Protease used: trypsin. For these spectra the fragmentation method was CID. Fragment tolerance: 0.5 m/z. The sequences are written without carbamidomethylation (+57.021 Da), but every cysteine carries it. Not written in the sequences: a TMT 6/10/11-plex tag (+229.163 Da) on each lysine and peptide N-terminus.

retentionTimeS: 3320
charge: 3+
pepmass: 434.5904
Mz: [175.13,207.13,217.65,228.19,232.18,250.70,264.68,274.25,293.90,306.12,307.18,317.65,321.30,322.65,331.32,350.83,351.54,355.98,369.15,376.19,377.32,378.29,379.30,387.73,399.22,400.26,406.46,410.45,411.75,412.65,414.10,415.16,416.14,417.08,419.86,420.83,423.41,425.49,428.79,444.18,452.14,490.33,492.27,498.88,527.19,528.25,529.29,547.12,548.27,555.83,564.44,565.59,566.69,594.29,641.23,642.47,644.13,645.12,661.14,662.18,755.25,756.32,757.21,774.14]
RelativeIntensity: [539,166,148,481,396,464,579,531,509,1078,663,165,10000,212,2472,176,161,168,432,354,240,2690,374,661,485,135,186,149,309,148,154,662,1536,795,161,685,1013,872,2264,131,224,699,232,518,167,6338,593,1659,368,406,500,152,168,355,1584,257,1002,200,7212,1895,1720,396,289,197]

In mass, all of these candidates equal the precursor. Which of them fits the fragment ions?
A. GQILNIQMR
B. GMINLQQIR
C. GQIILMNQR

Choice A (GQILNIQMR). Matching the b and y ions to the spectrum gives 14 for A, 3 for B and 12 for C.

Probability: 0.99
Identified fragments: 321.30 is b4++, 661.14 is y5, 528.25 is b3, 378.29 is b5++, 331.32 is y5++, 428.79 is precursor-H2O+++, 662.18 is y5 isotope, 755.25 is b5, 547.12 is y4, 641.23 is b4, 416.14 is y3-H2O, 306.12 is y2, 644.13 is y5-NH3, 415.16 is b2, 387.73 is y6++, 529.29 is b3 isotope, 175.13 is y1, 274.25 is y4++, 756.32 is b5 isotope, 548.27 is y4 isotope, 645.12 is y5-NH3 isotope